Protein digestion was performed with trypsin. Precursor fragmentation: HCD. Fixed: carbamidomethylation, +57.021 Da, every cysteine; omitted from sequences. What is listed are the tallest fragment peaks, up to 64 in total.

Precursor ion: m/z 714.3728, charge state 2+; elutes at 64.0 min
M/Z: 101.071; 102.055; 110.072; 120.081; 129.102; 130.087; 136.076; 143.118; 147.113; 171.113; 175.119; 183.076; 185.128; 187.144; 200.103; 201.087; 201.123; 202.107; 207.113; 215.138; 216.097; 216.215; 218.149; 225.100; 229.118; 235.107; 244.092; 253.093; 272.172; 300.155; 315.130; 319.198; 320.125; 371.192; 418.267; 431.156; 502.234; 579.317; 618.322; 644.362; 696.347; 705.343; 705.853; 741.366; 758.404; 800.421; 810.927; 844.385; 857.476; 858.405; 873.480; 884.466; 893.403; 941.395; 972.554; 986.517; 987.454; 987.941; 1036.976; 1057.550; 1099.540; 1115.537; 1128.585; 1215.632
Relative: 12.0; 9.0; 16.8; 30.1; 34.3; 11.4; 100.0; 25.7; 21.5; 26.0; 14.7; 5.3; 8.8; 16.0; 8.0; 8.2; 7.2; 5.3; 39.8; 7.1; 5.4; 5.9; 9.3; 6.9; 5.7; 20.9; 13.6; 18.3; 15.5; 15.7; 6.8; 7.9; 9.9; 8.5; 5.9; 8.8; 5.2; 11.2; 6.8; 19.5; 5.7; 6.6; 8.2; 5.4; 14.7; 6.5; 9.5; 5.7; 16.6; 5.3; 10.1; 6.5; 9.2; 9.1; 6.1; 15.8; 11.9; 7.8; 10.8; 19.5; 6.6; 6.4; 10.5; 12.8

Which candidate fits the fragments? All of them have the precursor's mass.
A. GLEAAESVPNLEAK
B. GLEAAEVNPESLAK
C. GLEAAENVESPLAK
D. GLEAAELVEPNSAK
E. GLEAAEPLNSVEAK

B
Matched b and y fragment ions: 9 for A, 12 for B, 10 for C, 9 for D and 9 for E.

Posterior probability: 99%
Labelled peaks: {"imm(E)": 102.055, "y1-H2O": 129.102, "y1-NH3": 130.087, "a2": 143.118, "y1": 147.113, "b2": 171.113, "y2-NH3": 201.123, "y2": 218.149, "b3": 300.155, "b4": 371.192, "y4": 418.267, "y6": 644.362, "prec-NH3 2+": 705.853, "y7": 758.404, "y8": 857.476, "y9": 986.517, "y10": 1057.550, "y11": 1128.585}